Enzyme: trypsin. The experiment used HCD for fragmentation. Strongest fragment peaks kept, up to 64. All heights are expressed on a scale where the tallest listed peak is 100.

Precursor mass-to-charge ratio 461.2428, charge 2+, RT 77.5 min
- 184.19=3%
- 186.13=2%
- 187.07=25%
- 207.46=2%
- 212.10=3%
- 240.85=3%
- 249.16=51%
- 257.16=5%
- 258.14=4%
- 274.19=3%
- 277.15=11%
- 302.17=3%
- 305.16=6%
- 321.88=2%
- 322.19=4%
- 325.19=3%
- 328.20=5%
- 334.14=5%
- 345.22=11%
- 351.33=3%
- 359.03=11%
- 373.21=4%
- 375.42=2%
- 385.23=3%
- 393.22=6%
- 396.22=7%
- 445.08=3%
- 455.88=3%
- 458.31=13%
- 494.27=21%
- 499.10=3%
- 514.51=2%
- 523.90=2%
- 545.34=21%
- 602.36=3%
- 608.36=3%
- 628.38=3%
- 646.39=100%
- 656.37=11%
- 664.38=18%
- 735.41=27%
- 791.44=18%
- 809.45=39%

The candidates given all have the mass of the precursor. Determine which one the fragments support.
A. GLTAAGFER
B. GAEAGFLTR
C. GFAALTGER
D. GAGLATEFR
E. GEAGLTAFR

Answer: E
b and y ions matched in the spectrum: 0 for A, 1 for B, 0 for C, 1 for D and 6 for E.

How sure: 99%
Annotation: b_2 (187.07); y_2-17 (305.16); y_2 (322.19); y_3 (393.22); y_4 (494.27); y_6 (664.38); y_7 (735.41)
Likely also present: IYTSIAVR, 2+, precursor 461.77. Ions: y_2 (274.19); b_2 (277.15); y_3 (345.22); y_4 (458.31); y_5 (545.34); y_6 (646.39); y_7 (809.45)